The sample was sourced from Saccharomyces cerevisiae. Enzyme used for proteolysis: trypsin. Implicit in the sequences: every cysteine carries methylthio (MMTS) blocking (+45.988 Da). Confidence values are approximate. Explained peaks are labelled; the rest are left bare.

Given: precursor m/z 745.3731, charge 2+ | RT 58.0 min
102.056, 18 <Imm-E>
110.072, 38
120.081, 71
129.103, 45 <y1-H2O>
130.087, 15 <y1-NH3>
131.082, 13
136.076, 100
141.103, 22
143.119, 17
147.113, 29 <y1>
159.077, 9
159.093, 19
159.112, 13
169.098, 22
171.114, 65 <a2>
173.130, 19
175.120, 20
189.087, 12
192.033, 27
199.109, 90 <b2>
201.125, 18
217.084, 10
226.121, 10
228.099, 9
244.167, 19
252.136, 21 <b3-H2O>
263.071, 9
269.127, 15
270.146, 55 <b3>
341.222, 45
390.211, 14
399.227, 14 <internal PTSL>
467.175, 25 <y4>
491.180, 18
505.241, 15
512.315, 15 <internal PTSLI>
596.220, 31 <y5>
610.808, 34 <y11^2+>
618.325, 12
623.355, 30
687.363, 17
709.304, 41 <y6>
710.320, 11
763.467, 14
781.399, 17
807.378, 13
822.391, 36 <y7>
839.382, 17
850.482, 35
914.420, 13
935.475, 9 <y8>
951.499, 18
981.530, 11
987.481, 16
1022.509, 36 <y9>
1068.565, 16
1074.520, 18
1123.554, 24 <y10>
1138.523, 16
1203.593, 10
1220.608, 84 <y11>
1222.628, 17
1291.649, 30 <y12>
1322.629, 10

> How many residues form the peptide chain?
14 residues long.

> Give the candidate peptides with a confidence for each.
TPAPTSLIIEGCNK, 99%

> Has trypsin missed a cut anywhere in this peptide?
Missed cleavages: none.

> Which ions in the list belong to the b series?
b2 and b3.

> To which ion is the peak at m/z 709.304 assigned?
The ion y6 gives the peak at m/z 709.304; it corresponds to the last 6 residues (IEGCNK), charge 1+.